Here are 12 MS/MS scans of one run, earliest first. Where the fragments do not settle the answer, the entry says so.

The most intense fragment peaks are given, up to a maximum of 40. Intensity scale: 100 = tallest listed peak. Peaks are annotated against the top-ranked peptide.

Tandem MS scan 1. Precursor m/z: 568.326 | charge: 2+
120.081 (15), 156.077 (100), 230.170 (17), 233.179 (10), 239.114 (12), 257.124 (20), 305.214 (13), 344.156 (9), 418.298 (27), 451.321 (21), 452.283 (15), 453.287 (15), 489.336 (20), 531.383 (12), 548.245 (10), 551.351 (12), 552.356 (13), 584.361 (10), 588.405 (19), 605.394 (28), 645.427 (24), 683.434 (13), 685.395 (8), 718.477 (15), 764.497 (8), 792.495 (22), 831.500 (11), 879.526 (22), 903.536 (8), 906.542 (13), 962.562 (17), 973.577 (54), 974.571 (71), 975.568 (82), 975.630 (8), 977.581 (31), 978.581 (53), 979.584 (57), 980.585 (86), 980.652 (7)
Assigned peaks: y1 at 156.077 | b1 at 418.298 | b4 at 645.427 | b5 at 792.495 | b6 at 879.526 | b2 at 489.336 | y2 at 257.124 | b3 at 588.405 | b7-H2O at 962.562 | immonium F at 120.081 | tag ion at 305.214 | y2-H2O at 239.114 | y5 at 548.245 | y3 at 344.156 | a5 at 764.497
Peptide call: (tmtpro)-LAVGFSTH
Probability: 99%
Other candidates: none close
Matched intensity: 34%; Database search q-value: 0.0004; Order taken from the database: none

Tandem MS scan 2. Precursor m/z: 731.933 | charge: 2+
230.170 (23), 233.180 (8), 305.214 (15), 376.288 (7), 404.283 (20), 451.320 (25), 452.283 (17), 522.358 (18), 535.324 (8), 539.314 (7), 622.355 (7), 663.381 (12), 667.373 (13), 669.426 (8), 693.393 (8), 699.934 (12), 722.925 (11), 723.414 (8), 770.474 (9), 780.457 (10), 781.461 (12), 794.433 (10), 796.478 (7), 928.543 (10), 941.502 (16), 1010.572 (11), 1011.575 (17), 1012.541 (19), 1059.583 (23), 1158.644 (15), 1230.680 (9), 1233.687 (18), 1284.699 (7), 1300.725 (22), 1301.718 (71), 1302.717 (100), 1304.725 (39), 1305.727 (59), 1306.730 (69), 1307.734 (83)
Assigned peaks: y1 at 451.320 | y7 at 1059.583 | b1 at 404.283 | b7 at 1012.541 | y2 at 522.358 | b6 at 941.502 | tag ion at 305.214 | prec-H2O(2+) at 722.925 | b5 at 794.433 | y6 at 928.543 | y4 at 770.474 | b2 at 535.324 | b4 at 693.393 | y3 at 669.426 | prec-NH3(2+) at 723.414 | a1 at 376.288 | b3 at 622.355
Peptide call: (tmtpro)-VMSATFAK(tmtpro)
Probability: 99%
Other candidates: none close
Matched intensity: 26%; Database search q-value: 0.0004; Protein: Cytoplasmic dynein 1 intermediate chain 2 (Dync1i2, O88487); Protein's organism: Mus musculus; Order taken from the database: none

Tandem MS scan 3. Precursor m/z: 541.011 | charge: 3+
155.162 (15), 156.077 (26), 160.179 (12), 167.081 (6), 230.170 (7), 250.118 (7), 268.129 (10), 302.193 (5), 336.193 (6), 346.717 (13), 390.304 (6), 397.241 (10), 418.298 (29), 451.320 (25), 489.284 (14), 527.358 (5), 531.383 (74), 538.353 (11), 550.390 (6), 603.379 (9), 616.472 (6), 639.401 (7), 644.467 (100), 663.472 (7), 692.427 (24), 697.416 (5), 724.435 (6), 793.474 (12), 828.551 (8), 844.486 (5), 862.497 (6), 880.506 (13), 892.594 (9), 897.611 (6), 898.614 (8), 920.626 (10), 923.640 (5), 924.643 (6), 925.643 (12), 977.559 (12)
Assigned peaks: b3 at 644.467 | b2 at 531.383 | b1 at 418.298 | y1 at 451.320 | y4 at 692.427 | y7(2+) at 489.284 | y4(2+) at 346.717 | y6 at 880.506 | y5 at 793.474 | y7 at 977.559 | y2 at 538.353 | y5(2+) at 397.241 | y3-H2O at 603.379 | b5 at 828.551 | a3 at 616.472 | y6-H2O at 862.497 | a1 at 390.304 | y3-H2O(2+) at 302.193
Peptide call: (tmtpro)-LLLPSTAT(-h2o)SK(tmtpro)
Probability: 70%
Other candidates: (tmtpro)-LLLPST(-h2o)ATSK(tmtpro) (confidence 15%)
Protein: Receptor-type tyrosine-protein phosphatase zeta (Ptprz1, B9EKR1); Protein's organism: Mus musculus

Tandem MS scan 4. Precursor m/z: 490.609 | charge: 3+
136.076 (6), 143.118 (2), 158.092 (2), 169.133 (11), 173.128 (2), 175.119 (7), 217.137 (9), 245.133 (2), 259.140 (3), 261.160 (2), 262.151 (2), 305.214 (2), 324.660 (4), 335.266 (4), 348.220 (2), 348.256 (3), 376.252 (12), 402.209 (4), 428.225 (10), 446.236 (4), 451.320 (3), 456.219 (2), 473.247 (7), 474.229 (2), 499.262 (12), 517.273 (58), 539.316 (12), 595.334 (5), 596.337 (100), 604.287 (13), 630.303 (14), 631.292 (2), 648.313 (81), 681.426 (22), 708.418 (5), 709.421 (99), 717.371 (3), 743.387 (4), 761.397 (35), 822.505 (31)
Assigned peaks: b3 at 596.337 | b4 at 709.421 | y6 at 648.313 | y5 at 517.273 | y7 at 761.397 | b5 at 822.505 | a4 at 681.426 | y6-H2O at 630.303 | b1 at 376.252 | b2 at 539.316 | y5-H2O at 499.262 | y4-H2O at 428.225 | int LM-CO at 217.137 | y1 at 175.119 | immonium Y at 136.076 | y7-H2O at 743.387 | y4 at 446.236 | y6(2+) at 324.660 | y5(2+) at 259.140 | a1 at 348.256 | int LM at 245.133 | y1-NH3 at 158.092 | tag ion at 305.214 | y6-NH3 at 631.292 | y2 at 262.151
Peptide call: (tmtpro)-AYGILMATT(-h2o)SR
Probability: 45%
Other candidates: (tmtpro)-AYGILMAT(-h2o)TSR (confidence 45%)
Protein: Neurexin-1 (Nrxn1, Q9CS84); Protein's organism: Mus musculus

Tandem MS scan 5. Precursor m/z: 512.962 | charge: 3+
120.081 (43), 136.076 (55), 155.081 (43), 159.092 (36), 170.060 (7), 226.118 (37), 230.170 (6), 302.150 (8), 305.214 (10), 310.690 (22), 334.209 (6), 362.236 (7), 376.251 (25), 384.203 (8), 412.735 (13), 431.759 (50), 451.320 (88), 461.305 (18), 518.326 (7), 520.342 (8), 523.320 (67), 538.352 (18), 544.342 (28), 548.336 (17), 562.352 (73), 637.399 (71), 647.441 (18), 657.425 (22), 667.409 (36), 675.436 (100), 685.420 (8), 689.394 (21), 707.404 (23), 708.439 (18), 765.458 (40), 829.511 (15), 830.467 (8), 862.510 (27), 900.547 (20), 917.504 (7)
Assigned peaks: no assignments
Peptide call: none found

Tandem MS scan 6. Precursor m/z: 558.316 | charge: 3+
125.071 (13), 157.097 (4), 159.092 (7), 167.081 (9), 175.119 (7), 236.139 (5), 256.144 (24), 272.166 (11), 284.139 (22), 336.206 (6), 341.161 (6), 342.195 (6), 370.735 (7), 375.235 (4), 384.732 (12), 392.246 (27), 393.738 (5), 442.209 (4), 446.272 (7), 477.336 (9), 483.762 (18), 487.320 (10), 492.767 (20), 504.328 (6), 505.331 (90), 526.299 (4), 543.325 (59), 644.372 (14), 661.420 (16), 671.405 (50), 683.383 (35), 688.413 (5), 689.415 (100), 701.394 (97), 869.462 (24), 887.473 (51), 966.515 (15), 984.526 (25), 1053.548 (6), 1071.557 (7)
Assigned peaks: b4 at 689.415 | y7 at 701.394 | b2 at 505.331 | y5 at 543.325 | y8 at 887.473 | b4-H2O at 671.405 | y7-H2O at 683.383 | b1 at 392.246 | y9 at 984.526 | y8-H2O at 869.462 | int PW-CO at 256.144 | int PW at 284.139 | y9(2+) at 492.767 | y9-H2O(2+) at 483.762 | a4 at 661.420 | y9-H2O at 966.515 | y6 at 644.372 | y5(2+) at 272.166 | b2-H2O at 487.320 | a2 at 477.336 | y10 at 1071.557 | immonium W at 159.092 | y1 at 175.119 | y4 at 446.272 | y10-H2O at 1053.548 | int PWG at 341.161 | y7-H2O(2+) at 342.195 | y5-NH3 at 526.299 | int PWGT at 442.209 | y3 at 375.235
Peptide call: (tmtpro)-SLPSPWGTPALSR
Probability: 99%
Other candidates: none close
Matched intensity: 92%; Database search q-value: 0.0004; Protein: WD repeat and FYVE domain-containing protein 3 (Wdfy3, Q6VNB8); Protein's organism: Mus musculus; Order taken from the database: L11-S12

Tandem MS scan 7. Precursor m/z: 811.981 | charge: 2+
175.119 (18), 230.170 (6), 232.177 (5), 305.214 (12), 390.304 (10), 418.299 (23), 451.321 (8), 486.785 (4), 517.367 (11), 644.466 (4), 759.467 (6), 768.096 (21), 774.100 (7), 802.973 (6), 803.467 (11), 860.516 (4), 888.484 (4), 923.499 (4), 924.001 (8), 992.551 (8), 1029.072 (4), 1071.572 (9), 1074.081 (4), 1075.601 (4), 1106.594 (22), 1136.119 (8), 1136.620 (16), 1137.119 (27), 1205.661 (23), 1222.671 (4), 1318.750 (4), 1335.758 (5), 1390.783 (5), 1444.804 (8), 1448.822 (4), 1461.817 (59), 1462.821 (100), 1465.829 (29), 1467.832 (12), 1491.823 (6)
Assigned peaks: y11 at 1205.661 | b1 at 418.299 | y10 at 1106.594 | y1 at 175.119 | tag ion at 305.214 | prec-NH3(2+) at 803.467 | b2 at 517.367 | a1 at 390.304 | y9 at 992.551 | b5 at 759.467 | prec-H2O(2+) at 802.973 | b10 at 1335.758 | b9 at 1222.671 | b6 at 860.516 | b8 at 1075.601
Peptide call: (tmtpro)-LVNGATQSFIIR
Probability: 99%
Other candidates: none close
Matched intensity: 31%; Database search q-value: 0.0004; Protein: Focal adhesion kinase 1 (Ptk2, P34152); Protein's organism: Mus musculus; Order taken from the database: G4-A5, Q7-S8

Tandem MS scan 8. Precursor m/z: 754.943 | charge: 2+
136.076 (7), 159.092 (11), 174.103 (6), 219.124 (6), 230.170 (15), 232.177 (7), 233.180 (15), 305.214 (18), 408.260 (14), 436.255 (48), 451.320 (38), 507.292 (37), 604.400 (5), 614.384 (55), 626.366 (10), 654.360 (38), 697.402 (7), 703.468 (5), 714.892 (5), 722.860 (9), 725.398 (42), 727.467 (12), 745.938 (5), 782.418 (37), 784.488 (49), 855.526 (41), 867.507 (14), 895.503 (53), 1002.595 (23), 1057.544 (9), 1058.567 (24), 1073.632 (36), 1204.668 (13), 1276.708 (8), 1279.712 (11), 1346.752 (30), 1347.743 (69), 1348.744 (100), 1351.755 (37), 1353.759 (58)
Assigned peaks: y2 at 614.384 | b6 at 895.503 | y4 at 784.488 | b1 at 436.255 | b4 at 725.398 | y5 at 855.526 | y1 at 451.320 | b3 at 654.360 | b2 at 507.292 | b5 at 782.418 | y7 at 1073.632 | b7 at 1058.567 | y6 at 1002.595 | tag ion at 305.214 | a1 at 408.260 | a6 at 867.507 | y3 at 727.467 | a3 at 626.366 | a4 at 697.402 | immonium Y at 136.076 | prec-H2O(2+) at 745.938
Peptide call: (tmtpro)-MAFAGIYK(tmtpro)
Probability: 99%
Other candidates: none close
Matched intensity: 59%; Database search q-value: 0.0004; Order taken from the database: none

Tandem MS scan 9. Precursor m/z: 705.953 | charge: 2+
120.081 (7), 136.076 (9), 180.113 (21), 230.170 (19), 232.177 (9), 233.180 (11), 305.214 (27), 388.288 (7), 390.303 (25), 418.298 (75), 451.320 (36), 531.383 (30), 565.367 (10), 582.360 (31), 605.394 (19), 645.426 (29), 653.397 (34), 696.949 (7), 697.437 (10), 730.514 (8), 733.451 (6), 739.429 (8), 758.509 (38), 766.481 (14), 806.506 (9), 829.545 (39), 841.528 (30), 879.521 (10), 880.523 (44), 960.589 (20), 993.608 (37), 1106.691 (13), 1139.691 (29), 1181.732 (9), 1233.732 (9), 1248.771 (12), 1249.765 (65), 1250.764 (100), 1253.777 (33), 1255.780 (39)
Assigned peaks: b1 at 418.298 | y5 at 880.523 | b5 at 829.545 | b4 at 758.509 | y6 at 993.608 | y1 at 451.320 | y3 at 653.397 | y2 at 582.360 | b2 at 531.383 | b3 at 645.426 | tag ion at 305.214 | a1 at 390.303 | b6 at 960.589 | y4 at 766.481 | prec-NH3(2+) at 697.437 | a4 at 730.514 | prec-H2O(2+) at 696.949
Peptide call: (tmtpro)-LINLAMK(tmtpro)
Probability: 99%
Other candidates: none close
Matched intensity: 51%; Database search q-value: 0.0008; Protein: Vacuolar protein sorting-associated protein 35 (Vps35, Q9EQH3); Protein's organism: Mus musculus; Order taken from the database: none

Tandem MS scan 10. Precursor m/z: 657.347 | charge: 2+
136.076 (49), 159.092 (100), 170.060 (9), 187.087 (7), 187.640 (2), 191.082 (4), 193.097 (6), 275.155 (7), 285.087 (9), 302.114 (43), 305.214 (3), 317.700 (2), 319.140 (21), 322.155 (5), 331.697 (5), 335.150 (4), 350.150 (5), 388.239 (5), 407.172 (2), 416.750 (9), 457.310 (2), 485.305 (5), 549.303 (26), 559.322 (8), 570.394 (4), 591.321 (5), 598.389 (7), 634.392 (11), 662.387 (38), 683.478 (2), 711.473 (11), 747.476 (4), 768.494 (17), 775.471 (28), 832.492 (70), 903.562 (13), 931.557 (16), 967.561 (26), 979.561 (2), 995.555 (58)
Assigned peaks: immonium W at 159.092 | b5 at 832.492 | b6 at 995.555 | immonium Y at 136.076 | y2-NH3 at 302.114 | b3 at 662.387 | b4 at 775.471 | b2 at 549.303 | a6 at 967.561 | y2 at 319.140 | b5-CH4SO at 768.494 | b6-CH4SO at 931.557 | a3 at 634.392 | b4-CH4SO at 711.473 | b3-CH4SO at 598.389 | b2-CH4SO at 485.305 | int YW at 350.150 | int YW-CO at 322.155 | a4 at 747.476 | tag ion at 305.214 | int GYW at 407.172
Peptide call: (tmtpro)-PM(ox)ILGYWN
Probability: 75%
Other candidates: (tmtpro)-P(ox)MILGYWN (confidence 25%)
Protein: Glutathione S-transferase Mu 1 (Gstm1, P10649); Protein's organism: Mus musculus

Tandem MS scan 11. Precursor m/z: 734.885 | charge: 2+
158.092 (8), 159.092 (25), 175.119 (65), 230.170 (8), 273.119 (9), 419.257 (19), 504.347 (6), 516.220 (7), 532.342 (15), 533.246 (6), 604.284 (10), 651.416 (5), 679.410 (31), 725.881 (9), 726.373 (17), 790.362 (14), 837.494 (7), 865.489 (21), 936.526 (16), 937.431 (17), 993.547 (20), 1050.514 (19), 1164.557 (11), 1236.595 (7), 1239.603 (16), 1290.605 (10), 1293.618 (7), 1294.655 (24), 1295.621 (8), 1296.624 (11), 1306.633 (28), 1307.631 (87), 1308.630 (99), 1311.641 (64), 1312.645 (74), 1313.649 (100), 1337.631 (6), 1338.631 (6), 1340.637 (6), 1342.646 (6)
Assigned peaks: y1 at 175.119 | b3 at 679.410 | immonium W at 159.092 | b8 at 1294.655 | b4 at 865.489 | b6 at 993.547 | b1 at 419.257 | y8 at 1050.514 | y7 at 937.431 | prec-NH3(2+) at 726.373 | b5 at 936.526 | b2 at 532.342 | y6 at 790.362 | y5 at 604.284 | y2-NH3 at 273.119 | prec-H2O(2+) at 725.881 | y1-NH3 at 158.092 | y4-NH3 at 516.220 | a4 at 837.494 | y4 at 533.246 | a2 at 504.347 | a3 at 651.416
Peptide call: (tmtpro)-NLFWAGWDR
Probability: 99%
Other candidates: none close
Matched intensity: 40%; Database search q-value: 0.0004; Order taken from the database: W7-D8

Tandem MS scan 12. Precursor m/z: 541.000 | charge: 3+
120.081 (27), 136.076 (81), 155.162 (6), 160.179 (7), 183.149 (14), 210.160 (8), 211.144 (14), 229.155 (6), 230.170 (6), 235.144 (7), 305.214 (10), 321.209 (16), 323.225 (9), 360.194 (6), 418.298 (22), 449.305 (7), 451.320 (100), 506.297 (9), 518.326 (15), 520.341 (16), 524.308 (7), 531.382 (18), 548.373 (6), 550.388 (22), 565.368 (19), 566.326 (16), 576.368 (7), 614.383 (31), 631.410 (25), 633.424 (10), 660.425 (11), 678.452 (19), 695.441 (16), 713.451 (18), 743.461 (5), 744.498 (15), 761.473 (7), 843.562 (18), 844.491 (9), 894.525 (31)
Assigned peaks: y1 at 451.320 | immonium Y at 136.076 | y2 at 614.383 | b5 at 894.525 | immonium F at 120.081 | b1 at 418.298 | b2 at 565.368 | b3 at 678.452 | tag ion at 305.214
Peptide call: (tmtpro)-LFLTDLYK(tmtpro)
Probability: 99%
Other candidates: none close
Matched intensity: 49%; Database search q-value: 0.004; Order taken from the database: T4-D5

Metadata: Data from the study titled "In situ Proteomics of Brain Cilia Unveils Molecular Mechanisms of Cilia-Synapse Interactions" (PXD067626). Sample: Mus musculus. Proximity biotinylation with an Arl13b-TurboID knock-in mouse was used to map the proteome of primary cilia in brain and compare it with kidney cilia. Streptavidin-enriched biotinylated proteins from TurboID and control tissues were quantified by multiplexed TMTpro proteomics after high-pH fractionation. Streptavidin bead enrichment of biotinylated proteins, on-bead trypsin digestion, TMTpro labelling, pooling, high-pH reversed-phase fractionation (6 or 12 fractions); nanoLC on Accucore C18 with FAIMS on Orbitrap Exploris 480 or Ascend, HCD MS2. Sample details: extract: streptavidin-enriched biotinylated proteins; fraction: fraction 11. The protein sample was treated with trypsin for digestion. These are HCD spectra.